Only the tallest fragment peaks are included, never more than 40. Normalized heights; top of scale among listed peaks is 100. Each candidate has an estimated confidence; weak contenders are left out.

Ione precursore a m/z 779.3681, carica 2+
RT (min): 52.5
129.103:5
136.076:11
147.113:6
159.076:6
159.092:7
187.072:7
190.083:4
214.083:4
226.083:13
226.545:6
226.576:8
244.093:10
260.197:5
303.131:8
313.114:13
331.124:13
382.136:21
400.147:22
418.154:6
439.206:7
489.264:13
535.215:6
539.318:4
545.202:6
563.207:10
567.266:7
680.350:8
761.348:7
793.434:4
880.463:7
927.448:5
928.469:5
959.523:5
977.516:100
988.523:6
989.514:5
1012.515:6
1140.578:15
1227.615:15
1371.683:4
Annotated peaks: 147.113 [y1 +K] | 880.463 [y8] | 977.516 [y9 +P] | 489.264 [y9++] | 1140.578 [y10 +Y] | 1227.615 [y11 +S] | 244.093 [b2 +QD] | 331.124 [b3 +S] | 418.154 [b4 +S] | 129.103 [y1-H2O] | 226.083 [b2-H2O] | 313.114 [b3-H2O] | 400.147 [b4-H2O] | 563.207 [b5-H2O] | 303.131 [a3] | 136.076 [Y immonium]
Shortlist:
1. QDSSYPQNPAVSHK (prob. 45%)
2. QDSYSPQNPAVSHK (prob. 30%)
Neutral mass: 1556.722 Da

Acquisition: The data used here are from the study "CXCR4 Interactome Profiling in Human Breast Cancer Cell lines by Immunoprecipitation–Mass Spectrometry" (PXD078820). Material from Homo sapiens was analysed. The proteins were cleaved with trypsin. Spectra were recorded on Q Exactive HF using HCD fragmentation.